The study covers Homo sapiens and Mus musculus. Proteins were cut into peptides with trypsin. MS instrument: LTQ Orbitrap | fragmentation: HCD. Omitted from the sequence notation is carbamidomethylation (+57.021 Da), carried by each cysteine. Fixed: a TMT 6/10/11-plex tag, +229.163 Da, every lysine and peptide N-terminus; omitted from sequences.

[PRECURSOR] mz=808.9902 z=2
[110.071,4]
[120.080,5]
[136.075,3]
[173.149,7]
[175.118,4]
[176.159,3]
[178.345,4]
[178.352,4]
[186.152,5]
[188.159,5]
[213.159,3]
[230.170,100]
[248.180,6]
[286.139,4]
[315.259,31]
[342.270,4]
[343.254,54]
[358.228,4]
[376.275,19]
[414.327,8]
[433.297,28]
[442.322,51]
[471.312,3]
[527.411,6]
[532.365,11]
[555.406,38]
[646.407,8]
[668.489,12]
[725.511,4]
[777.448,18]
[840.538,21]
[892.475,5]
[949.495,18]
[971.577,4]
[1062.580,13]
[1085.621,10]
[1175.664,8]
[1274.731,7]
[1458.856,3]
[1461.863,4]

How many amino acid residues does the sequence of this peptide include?
Number of residues: 11.

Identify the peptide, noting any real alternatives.
IVLLGDMNVGK
Confidence in the match: 99%

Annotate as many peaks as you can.
internal VL = 213.16; intact tag = 230.17; internal LGD = 286.14; a1 = 315.26; b1 = 343.25; y1 = 376.28; a2 = 414.33; y2 = 433.30; b2 = 442.32; a3 = 527.41; y3 = 532.37; b3 = 555.41; y4 = 646.41; b4 = 668.49; b5 = 725.51; y5 = 777.45; b6 = 840.54; y6 = 892.48; y7 = 949.50; b7 = 971.58; y8 = 1062.58; b8 = 1085.62; y9 = 1175.66; y10 = 1274.73